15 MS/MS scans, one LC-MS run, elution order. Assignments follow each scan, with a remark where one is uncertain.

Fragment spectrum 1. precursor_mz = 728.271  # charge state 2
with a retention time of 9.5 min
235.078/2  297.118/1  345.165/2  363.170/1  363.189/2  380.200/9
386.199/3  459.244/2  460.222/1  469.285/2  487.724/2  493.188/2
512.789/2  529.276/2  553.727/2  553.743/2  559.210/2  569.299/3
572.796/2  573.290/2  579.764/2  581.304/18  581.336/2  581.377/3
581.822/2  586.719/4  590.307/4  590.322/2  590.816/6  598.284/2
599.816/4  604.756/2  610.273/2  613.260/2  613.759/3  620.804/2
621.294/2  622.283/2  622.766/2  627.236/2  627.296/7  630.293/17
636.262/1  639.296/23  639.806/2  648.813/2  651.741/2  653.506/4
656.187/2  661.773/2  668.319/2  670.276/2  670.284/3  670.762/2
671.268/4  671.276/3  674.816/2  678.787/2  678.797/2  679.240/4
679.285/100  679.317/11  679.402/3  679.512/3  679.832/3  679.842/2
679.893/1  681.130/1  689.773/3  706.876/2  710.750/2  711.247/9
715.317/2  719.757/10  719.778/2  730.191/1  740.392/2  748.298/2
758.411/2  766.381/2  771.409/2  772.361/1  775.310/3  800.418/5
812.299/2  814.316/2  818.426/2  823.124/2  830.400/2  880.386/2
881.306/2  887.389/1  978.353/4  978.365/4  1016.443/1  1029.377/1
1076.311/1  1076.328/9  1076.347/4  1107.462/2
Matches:
  NHKPS(ph)RS(ph)FS(ph)R [fair]
Precursor neutral mass: 1454.527 Da
Identified fragments: 380.200 -> b3 | 459.244 -> b4-H2O | 460.222 -> b4-NH3 | 553.727 -> y8-H3PO4++ | 627.236 -> b5-NH3 | 656.187 -> y4 | 679.285 -> parent-H3PO4++ | 719.757 -> parent-NH3++ | 812.299 -> y5 | 881.306 -> y6-H3PO4 | 978.365 -> y7-H3PO4 | 1016.443 -> b8-H3PO4 | 1076.328 -> y7

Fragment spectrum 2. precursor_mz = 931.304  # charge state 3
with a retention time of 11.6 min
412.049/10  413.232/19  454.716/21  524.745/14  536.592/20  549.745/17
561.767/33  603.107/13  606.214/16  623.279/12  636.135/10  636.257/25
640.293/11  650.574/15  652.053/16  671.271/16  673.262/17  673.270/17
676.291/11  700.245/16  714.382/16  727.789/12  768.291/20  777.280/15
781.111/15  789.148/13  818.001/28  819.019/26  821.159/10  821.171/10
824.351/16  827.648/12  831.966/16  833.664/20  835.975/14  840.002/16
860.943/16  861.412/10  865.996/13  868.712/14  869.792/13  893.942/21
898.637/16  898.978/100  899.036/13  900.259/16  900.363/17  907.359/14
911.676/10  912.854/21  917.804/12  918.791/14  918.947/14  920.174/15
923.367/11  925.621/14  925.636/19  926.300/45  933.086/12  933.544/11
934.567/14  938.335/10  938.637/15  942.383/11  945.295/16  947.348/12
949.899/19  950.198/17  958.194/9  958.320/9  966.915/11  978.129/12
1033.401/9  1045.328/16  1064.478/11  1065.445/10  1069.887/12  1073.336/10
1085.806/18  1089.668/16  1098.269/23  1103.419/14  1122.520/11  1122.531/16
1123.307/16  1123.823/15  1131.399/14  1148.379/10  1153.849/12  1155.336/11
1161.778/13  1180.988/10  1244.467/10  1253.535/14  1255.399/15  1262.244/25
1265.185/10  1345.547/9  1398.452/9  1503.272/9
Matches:
  IADEGHPRNS(ph)NS(ph)NS(ph)DS(ph)DEDEQR [fair]
Precursor neutral mass: 2790.890 Da
Identified fragments: 623.279 -> b6 | 636.257 -> b11++ | 676.291 -> y5 | 727.789 -> b13-H3PO4++ | 898.637 -> parent-H3PO4+++ | 917.804 -> b15++ | 925.621 -> parent-NH3+++ | 958.320 -> y7 | 1073.336 -> y8 | 1123.307 -> b18++ | 1153.849 -> y17++ | 1255.399 -> y20-H3PO4++

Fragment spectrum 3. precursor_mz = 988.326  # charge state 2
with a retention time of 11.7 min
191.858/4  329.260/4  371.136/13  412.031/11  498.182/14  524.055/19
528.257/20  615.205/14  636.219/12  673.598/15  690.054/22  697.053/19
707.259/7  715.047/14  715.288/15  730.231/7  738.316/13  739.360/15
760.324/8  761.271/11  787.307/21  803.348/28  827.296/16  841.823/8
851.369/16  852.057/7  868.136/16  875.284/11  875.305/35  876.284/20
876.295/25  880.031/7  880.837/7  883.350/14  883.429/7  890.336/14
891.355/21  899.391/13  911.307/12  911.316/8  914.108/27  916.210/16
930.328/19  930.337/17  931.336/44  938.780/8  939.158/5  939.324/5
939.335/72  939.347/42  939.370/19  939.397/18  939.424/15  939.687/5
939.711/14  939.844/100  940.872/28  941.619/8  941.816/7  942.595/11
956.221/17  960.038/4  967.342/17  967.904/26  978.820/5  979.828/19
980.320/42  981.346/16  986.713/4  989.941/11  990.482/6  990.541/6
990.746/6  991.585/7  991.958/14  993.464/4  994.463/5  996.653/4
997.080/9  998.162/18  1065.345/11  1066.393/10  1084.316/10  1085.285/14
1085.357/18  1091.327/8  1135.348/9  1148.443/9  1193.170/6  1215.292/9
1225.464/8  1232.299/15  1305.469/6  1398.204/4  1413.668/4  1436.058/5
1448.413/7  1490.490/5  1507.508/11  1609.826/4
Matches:
  KFDHESS(ph)PGT(ph)DEDKS(ph)G [speculative]
  KFDHES(ph)S(ph)PGTDEDKS(ph)G [speculative]
  KFDHES(ph)SPGT(ph)DEDKS(ph)G [speculative]
Precursor neutral mass: 1974.637 Da
Identified fragments, assuming the first: 371.136 -> y3 | 528.257 -> b4 | 615.205 -> y5 | 730.231 -> y6 | 875.284 -> y15-H3PO4++ | 911.316 -> b7 | 939.335 -> parent-H3PO4++ | 941.816 -> b15-H2O++ | 967.342 -> y9-H3PO4 | 979.828 -> parent-NH3++ | 1148.443 -> b10-H3PO4 | 1215.292 -> y10-NH3 | 1232.299 -> y10 | 1448.413 -> y12 | 1490.490 -> b12 | 1507.508 -> b13-H3PO4

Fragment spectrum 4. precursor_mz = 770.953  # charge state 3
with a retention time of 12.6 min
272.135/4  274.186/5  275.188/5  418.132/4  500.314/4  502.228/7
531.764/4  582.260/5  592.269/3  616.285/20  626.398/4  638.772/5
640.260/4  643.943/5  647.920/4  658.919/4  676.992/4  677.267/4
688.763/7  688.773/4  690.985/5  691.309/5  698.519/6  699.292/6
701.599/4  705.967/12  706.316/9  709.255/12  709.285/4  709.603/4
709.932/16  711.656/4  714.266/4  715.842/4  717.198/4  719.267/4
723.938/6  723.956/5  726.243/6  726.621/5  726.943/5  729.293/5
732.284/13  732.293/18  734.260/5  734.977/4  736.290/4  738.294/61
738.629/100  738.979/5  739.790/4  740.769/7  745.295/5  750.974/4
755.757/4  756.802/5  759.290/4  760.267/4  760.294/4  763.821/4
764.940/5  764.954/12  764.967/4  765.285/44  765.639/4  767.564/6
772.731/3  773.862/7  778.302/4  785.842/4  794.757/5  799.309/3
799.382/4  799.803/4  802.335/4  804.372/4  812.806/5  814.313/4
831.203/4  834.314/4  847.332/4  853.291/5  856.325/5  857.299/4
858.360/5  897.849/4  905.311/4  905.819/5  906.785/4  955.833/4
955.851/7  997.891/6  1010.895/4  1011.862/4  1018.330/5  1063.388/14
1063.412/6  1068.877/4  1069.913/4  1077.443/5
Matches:
  GQSQTSPDHRS(ph)DTS(ph)S(ph)PEVR [tentative]
  GQSQTSPDHRS(ph)DT(ph)SS(ph)PEVR [speculative]
  GQSQTSPDHRS(ph)DT(ph)S(ph)SPEVR [speculative]
From protein: Serine/arginine repetitive matrix protein 2 (SRRM2, Q9UQ35)
Location: 1059-1077
Precursor neutral mass: 2309.837 Da
Identified fragments, assuming the first: 274.186 -> y2 | 502.228 -> b5 | 582.260 -> b11-H3PO4++ | 688.763 -> b12++ | 709.255 -> y17+++ | 736.290 -> y6-H3PO4 | 738.294 -> parent-H3PO4+++ | 738.629 -> parent-H3PO4+++ isotope | 755.757 -> y11++ | 764.954 -> parent-H2O+++ | 765.285 -> parent-NH3+++ | 812.806 -> y13-H3PO4++ | 853.291 -> y13-NH3++ | 856.325 -> y14-H3PO4++ | 857.299 -> b15-H3PO4++ | 905.311 -> y14++ | 905.819 -> b16-H3PO4++ | 955.833 -> y15++ | 1063.388 -> y17++ | 1068.877 -> b18++

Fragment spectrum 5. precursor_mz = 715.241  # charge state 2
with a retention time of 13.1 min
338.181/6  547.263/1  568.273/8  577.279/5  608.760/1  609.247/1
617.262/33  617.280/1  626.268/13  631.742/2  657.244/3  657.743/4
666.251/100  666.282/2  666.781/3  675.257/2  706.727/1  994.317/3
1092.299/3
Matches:
  S(ph)RS(ph)YS(ph)RDYR [speculative]
  S(ph)RSY(ph)S(ph)RDYR [speculative]
  S(ph)RS(ph)Y(ph)SRDYR [speculative]
Precursor neutral mass: 1428.467 Da
Identified fragments, assuming the first: 338.181 -> y2 | 631.742 -> y8++ | 666.251 -> parent-H3PO4++ | 706.727 -> parent-NH3++ | 994.317 -> b7-H3PO4 | 1092.299 -> b7

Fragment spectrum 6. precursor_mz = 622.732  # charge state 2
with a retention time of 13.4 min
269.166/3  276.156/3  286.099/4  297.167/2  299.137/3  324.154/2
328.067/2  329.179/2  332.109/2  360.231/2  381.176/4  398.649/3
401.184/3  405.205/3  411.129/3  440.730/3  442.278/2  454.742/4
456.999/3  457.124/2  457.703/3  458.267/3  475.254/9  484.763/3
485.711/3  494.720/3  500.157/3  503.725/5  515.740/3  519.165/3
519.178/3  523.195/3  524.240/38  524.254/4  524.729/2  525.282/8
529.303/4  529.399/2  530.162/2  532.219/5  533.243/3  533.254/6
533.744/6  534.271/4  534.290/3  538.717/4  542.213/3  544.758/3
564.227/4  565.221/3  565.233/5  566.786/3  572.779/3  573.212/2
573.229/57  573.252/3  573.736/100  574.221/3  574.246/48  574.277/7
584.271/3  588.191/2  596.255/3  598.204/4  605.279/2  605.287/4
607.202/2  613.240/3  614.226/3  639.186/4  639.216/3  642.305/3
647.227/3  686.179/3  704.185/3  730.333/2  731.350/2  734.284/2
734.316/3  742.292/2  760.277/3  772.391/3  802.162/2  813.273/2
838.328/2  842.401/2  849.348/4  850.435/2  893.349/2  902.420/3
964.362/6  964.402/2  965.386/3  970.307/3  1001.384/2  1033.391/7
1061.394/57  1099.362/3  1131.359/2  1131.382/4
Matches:
  IS(ph)DDEAEEEK [good]
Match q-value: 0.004
Precursor neutral mass: 1243.449 Da
Identified fragments: 276.156 -> y2 | 405.205 -> y3 | 542.213 -> b5-H3PO4 | 573.736 -> parent-H3PO4++ | 605.279 -> y5 | 613.240 -> b6-H3PO4 | 614.226 -> parent-NH3++ | 734.316 -> y6 | 742.292 -> b7-H3PO4 | 849.348 -> y7 | 964.362 -> y8 | 1033.391 -> y9-H3PO4 | 1131.382 -> y9

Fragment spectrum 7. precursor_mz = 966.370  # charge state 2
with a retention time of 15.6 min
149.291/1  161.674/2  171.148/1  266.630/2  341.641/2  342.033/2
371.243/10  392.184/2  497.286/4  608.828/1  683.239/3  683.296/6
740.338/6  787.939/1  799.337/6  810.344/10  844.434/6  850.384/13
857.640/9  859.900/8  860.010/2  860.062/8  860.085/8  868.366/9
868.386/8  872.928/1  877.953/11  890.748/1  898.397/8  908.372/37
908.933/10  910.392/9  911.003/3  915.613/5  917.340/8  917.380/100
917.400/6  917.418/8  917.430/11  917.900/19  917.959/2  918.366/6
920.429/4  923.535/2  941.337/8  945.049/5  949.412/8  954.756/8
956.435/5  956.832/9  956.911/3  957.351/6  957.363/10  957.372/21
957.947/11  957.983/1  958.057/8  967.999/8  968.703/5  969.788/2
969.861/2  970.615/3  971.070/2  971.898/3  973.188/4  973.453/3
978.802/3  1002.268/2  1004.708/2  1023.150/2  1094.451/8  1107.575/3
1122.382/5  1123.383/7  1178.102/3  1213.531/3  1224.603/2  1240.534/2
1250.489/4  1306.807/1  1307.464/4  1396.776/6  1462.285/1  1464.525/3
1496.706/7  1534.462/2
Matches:
  S(ph)SARLSQSS(ph)QDSS(ph)PVR [speculative]
  S(ph)SARLSQS(ph)SQDSS(ph)PVR [speculative]
  SS(ph)ARLSQSS(ph)QDSS(ph)PVR [speculative]
  SS(ph)ARLSQS(ph)SQDSS(ph)PVR [speculative]
Precursor neutral mass: 1930.725 Da
Identified fragments, assuming the first: 371.243 -> y3 | 497.286 -> b5-H3PO4 | 810.344 -> b7 | 868.366 -> y7 | 917.380 -> parent-H3PO4++ | 957.363 -> parent-H2O++ | 1094.451 -> b10-H3PO4 | 1122.382 -> y9 | 1123.383 -> y9 isotope | 1307.464 -> b11

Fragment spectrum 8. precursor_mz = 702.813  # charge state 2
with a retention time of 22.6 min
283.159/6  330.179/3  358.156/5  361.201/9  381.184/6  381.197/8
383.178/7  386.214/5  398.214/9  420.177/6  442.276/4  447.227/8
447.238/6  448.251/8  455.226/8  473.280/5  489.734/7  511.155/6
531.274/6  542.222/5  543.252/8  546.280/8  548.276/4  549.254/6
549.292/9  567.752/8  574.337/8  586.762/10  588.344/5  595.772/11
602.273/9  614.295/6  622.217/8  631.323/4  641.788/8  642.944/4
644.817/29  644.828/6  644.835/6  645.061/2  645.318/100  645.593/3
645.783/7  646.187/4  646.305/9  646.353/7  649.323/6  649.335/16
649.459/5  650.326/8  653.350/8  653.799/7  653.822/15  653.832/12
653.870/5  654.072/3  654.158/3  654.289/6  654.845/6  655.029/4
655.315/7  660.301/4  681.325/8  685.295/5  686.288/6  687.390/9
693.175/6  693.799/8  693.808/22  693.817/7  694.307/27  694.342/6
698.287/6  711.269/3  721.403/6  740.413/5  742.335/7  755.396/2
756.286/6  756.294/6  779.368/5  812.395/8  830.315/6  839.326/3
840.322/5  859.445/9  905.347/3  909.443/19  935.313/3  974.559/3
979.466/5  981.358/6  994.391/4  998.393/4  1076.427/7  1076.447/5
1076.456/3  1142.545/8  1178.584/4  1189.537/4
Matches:
  QSLS(ph)PYTTSANR [firm]
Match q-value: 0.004
From protein: Metastasis-associated protein MTA2 (MTA2, O94776)
Location: 432-443
Precursor neutral mass: 1403.611 Da
Identified fragments: 447.227 -> y4 | 455.226 -> y8++ | 489.734 -> y9-H3PO4++ | 546.280 -> y10-H3PO4++ | 548.276 -> y5 | 586.762 -> y10-NH3++ | 631.323 -> y6-H2O | 649.323 -> y6 | 653.822 -> parent-H3PO4++ | 693.808 -> parent-H2O++ | 694.307 -> parent-NH3++ | 756.294 -> b6 | 812.395 -> y7 | 839.326 -> b7-H2O | 840.322 -> b7-NH3 | 909.443 -> y8 | 1076.447 -> y9 | 1178.584 -> y11-H3PO4 | 1189.537 -> y10

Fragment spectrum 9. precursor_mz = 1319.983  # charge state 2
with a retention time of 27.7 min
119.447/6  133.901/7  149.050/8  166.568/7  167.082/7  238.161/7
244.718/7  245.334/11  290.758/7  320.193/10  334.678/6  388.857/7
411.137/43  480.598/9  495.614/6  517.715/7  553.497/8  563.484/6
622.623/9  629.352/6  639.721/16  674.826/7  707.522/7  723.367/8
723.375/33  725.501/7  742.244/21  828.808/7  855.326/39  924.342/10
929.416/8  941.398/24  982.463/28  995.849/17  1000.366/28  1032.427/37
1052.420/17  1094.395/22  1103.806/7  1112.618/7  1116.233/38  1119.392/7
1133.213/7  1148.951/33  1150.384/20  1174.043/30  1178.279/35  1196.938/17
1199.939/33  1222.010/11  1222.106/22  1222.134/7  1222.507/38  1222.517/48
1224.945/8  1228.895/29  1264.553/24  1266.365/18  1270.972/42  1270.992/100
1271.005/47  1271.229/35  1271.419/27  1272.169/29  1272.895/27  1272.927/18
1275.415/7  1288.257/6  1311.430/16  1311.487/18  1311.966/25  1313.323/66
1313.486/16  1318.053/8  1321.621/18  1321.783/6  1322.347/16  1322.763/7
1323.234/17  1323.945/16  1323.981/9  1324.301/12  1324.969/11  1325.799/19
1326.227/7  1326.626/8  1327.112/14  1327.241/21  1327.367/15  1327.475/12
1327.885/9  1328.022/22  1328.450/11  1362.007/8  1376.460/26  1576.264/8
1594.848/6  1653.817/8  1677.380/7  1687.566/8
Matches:
  S(ph)RSESDLS(ph)QPES(ph)DEEGYALSGR [tentative]
  SRS(ph)ESDLS(ph)QPES(ph)DEEGYALSGR [speculative]
  SRSES(ph)DLS(ph)QPES(ph)DEEGYALSGR [speculative]
Precursor neutral mass: 2637.951 Da
Identified fragments, assuming the first: 411.137 -> b3 | 723.375 -> y7 | 742.244 -> b6 | 855.326 -> b7 | 924.342 -> b8-H3PO4 | 1052.420 -> b9-H3PO4 | 1150.384 -> b9 | 1270.992 -> parent-H3PO4++ | 1311.487 -> parent-NH3++ | 1376.460 -> b11

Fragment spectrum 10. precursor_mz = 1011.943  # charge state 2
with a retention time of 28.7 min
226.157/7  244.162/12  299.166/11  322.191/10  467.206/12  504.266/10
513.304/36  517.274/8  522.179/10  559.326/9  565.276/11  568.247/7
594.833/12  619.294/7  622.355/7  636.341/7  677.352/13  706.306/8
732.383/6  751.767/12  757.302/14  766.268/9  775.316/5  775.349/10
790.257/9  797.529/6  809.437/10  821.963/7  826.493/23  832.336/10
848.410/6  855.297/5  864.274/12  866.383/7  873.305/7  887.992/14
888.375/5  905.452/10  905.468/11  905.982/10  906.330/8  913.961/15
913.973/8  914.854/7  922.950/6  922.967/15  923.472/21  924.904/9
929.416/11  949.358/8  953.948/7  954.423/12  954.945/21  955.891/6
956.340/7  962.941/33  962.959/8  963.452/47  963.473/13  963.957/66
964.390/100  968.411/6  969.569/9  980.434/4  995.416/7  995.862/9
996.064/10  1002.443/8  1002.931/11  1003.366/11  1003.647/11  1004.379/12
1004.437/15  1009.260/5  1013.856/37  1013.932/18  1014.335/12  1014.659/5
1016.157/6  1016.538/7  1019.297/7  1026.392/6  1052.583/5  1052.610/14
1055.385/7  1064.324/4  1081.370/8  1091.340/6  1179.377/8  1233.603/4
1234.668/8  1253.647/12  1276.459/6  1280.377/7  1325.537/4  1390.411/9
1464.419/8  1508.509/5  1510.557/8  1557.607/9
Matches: no reliable match
Precursor neutral mass: 2021.871 Da

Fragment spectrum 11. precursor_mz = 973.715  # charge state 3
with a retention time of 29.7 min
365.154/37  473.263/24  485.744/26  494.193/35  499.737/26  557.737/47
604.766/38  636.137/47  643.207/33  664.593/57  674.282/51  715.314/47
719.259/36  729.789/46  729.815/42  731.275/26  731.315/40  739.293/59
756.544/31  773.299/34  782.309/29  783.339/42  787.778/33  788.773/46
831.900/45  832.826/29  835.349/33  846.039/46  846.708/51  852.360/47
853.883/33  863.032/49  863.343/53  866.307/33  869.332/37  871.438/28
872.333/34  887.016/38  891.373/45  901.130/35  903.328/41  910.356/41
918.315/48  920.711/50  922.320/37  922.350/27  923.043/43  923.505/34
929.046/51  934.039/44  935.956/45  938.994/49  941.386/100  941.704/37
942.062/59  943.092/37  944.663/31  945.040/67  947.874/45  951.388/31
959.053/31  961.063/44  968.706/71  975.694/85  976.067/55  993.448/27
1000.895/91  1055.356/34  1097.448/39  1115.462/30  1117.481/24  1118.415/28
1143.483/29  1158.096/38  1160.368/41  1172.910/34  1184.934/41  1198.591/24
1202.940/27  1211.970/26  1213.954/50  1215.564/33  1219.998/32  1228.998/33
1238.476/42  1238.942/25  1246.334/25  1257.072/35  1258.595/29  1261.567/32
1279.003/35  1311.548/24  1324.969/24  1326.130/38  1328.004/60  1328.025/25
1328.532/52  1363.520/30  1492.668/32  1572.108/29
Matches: unknown
Precursor neutral mass: 2918.123 Da

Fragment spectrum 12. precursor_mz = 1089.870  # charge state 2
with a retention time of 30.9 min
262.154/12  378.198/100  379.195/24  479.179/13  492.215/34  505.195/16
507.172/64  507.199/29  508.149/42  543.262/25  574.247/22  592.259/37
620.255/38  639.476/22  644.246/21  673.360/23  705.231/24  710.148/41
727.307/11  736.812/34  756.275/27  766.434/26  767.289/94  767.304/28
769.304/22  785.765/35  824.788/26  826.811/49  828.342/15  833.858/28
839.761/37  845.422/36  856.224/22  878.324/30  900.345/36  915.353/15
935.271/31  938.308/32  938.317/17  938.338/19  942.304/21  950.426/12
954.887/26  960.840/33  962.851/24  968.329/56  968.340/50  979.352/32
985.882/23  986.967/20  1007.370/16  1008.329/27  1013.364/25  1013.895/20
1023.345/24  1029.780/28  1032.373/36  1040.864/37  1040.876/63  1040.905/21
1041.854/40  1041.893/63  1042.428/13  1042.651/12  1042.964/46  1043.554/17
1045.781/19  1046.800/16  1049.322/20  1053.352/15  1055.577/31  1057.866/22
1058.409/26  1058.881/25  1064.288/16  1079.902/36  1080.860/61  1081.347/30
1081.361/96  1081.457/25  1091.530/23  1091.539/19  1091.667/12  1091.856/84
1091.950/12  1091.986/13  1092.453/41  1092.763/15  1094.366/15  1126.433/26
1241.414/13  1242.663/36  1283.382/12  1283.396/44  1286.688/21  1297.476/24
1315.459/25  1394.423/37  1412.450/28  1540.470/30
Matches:
  DEDFLM(ox)EDDDDSDY(ph)GSSK [tentative]
  DEDFLM(ox)EDDDDS(ph)DYGSSK [speculative]
Precursor neutral mass: 2177.725 Da
Identified fragments, assuming the first: 378.198 -> y4 | 479.179 -> a4 | 505.195 -> internal-LM(ox)ED | 507.172 -> b4 | 592.259 -> a5 | 620.255 -> b5 | 767.289 -> b6 | 878.324 -> b7-H2O | 938.317 -> y8 | 1023.345 -> y17-H2O++ | 1040.876 -> parent-H3PO4++ | 1053.352 -> y9 | 1057.866 -> parent-CH4SO++ | 1080.860 -> parent-H2O++ | 1081.347 -> parent-NH3++ | 1081.361 -> parent-H2O++ isotope | 1241.414 -> b10 | 1283.396 -> y11 | 1394.423 -> y12-H2O | 1412.450 -> y12 | 1540.470 -> b13-H2O

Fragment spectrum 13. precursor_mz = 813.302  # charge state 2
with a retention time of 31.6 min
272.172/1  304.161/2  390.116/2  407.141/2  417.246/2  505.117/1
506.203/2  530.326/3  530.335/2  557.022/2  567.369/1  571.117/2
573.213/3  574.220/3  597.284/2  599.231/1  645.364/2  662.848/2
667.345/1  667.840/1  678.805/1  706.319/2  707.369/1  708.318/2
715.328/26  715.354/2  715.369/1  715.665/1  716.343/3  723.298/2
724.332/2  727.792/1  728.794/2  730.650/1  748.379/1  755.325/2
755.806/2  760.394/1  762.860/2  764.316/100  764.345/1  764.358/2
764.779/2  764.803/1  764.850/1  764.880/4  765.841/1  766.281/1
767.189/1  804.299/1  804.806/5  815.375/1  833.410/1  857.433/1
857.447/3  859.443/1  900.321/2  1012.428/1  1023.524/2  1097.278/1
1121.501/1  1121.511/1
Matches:
  T(ph)RS(ph)PS(ph)PDDILER [tentative]
Precursor neutral mass: 1624.589 Da
Identified fragments: 304.161 -> y2 | 407.141 -> b3-H3PO4 | 417.246 -> y3 | 505.117 -> b3 | 530.326 -> y4 | 645.364 -> y5 | 760.394 -> y6 | 764.316 -> parent-H3PO4++ | 804.299 -> parent-H2O++ | 804.806 -> parent-NH3++ | 857.433 -> y7 | 1023.524 -> y9-H3PO4 | 1121.501 -> y9

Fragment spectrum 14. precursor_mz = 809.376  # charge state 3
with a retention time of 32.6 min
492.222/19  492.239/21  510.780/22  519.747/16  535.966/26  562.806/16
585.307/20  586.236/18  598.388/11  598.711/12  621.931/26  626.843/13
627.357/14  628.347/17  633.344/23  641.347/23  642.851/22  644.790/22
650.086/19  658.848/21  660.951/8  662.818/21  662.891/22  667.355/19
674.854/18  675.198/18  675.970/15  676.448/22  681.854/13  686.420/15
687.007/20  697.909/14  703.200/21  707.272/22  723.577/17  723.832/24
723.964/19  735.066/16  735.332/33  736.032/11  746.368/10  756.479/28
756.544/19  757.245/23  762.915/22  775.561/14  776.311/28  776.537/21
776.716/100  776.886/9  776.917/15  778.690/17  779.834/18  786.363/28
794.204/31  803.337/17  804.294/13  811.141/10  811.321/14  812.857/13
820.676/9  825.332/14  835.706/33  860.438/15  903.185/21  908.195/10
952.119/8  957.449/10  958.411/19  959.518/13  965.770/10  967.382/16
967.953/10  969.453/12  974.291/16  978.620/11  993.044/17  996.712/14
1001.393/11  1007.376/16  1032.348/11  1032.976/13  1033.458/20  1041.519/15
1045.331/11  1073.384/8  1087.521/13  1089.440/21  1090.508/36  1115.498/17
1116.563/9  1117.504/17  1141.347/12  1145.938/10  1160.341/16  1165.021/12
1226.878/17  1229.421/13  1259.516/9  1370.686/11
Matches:
  VAC(cam)QVNDNTNTAGS(ph)PGEVLSRR picked at isotope +1 [speculative]
  EVPWSPSAEKAS(ph)PQENGPAVHK picked at isotope +1 [speculative]
  EVPWS(ph)PSAEKASPQENGPAVHK picked at isotope +1 [speculative]
Precursor neutral mass: 2425.106 Da (M+1 peak)
Identified fragments, assuming the first: no assignments

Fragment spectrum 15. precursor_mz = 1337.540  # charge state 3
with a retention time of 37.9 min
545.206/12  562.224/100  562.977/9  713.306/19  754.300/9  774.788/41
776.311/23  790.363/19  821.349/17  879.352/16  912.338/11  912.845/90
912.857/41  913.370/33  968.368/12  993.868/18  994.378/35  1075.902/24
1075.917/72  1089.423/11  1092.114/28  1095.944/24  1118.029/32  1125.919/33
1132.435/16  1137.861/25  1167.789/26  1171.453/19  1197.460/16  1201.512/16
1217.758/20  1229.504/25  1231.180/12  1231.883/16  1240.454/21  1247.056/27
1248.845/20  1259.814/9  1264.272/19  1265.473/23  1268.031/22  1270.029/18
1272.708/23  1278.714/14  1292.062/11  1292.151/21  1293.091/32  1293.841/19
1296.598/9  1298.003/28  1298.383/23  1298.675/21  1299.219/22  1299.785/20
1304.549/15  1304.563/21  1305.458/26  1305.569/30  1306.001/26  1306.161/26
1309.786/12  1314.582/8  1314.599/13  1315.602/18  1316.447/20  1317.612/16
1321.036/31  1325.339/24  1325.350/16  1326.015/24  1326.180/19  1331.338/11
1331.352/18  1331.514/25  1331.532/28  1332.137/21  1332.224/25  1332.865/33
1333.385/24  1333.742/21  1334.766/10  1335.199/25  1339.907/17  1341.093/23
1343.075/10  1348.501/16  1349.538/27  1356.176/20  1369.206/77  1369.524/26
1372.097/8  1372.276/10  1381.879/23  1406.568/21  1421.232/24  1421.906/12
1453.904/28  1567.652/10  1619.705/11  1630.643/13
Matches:
  GDFQNPGDQELLSSEENYYSTSYSQSDSQC(cam)GS(ph)PPR picked at isotope +1 [speculative]
Precursor neutral mass: 4009.598 Da (M+1 peak)
Identified fragments: 545.206 -> b5-NH3 | 562.224 -> b5 | 774.788 -> y13++ | 912.338 -> y16++ | 912.845 -> y16++ isotope | 968.368 -> y8 | 993.868 -> y17++ | 994.378 -> y17++ isotope | 1132.435 -> y19++ | 1201.512 -> b11 | 1296.598 -> b12-H2O | 1304.549 -> parent-H3PO4+++ | 1314.599 -> b12 | 1315.602 -> b12 isotope | 1331.532 -> parent-NH3+++ | 1348.501 -> y23++

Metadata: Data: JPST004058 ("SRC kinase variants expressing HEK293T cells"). organism=Homo sapiens. Conditions of this sample: strain: HEK293T; material: cell lysate; extract: TiO2 phosphopeptide enrichment; genotype: GFP only (control). Protease used: trypsin.